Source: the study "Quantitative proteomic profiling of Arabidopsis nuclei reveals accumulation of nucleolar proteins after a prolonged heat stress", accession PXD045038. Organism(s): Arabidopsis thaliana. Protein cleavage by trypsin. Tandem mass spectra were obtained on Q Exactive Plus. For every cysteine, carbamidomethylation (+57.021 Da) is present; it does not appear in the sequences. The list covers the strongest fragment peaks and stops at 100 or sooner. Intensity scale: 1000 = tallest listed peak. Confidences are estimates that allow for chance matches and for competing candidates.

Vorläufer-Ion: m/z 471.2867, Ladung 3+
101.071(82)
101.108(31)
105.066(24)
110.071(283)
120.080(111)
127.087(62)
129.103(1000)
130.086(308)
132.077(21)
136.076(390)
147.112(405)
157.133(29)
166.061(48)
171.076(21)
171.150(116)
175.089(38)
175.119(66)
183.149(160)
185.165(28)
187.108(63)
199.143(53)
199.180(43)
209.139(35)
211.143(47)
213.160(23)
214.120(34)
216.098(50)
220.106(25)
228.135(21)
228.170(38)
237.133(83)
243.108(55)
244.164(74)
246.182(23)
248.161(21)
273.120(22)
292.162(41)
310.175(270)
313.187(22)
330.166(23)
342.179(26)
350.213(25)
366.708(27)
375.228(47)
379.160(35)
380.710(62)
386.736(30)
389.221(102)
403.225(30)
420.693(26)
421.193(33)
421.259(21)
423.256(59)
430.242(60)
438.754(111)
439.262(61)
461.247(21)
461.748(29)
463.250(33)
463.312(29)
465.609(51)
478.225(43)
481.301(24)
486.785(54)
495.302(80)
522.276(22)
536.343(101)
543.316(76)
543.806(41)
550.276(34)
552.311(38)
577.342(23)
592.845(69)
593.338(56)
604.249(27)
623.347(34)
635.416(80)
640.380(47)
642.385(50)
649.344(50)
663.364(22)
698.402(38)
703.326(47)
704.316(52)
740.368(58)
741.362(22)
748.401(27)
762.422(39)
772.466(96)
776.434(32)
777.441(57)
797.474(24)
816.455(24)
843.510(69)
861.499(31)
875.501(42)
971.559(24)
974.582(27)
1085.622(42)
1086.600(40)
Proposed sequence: KVVNQAHVLIYK (confidence 0.99)
Mods: none
Formula: C66H110N18O16
Mass error: +2.5 ppm
Intensity explained: 68%
Cleavages seen: 11 of 11
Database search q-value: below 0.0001
Peak assignments: 101.071 is Imm-Q; 101.108 is a1; 110.071 is Imm-H; 129.103 is y1-H2O; 130.086 is y1-NH3; 136.076 is Imm-Y; 147.112 is y1; 171.150 is internal-VV-CO; 185.165 is internal-VL-CO; 199.143 is internal-VV; 209.139 is internal-HV-CO; 211.143 is b2-NH3; 213.160 is internal-VL; 214.120 is internal-VN; 228.170 is b2; 237.133 is internal-HV; 243.108 is internal-NQ; 292.162 is y2-H2O; 310.175 is y2; 313.187 is internal-VVN; 342.179 is internal-VNQ; 380.710 is b7-NH3^2+; 386.736 is y6^2+; 389.221 is b7^2+; 423.256 is y3; 430.242 is b8-NH3^2+; 438.754 is b8^2+; 465.609 is precursor-NH3^3+; 486.785 is b9-NH3^2+; 495.302 is b9^2+; 536.343 is y4; 543.316 is y9^2+; 552.311 is b5-NH3; 592.845 is y10^2+; 623.347 is b6-NH3; 635.416 is y5; 640.380 is b6; 642.385 is y11^2+; 772.466 is y6; 777.441 is b7; 843.510 is y7; 971.559 is y8; 1085.622 is y9